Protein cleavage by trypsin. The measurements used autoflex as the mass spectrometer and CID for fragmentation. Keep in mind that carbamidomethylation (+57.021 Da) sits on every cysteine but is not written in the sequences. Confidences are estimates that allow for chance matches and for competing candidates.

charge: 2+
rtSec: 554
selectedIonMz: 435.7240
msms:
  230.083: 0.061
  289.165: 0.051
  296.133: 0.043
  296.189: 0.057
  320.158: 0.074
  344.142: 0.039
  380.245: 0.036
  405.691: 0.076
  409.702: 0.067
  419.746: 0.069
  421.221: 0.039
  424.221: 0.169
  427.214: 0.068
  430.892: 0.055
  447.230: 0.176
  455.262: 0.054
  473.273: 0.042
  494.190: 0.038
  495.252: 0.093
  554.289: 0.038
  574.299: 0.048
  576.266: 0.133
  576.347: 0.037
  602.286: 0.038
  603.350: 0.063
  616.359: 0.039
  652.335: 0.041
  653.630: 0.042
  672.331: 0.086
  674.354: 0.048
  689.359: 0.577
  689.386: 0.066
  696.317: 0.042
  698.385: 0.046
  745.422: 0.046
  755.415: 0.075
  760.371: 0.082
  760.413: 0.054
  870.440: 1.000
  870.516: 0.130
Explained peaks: -
Likeliest peptide: no confident match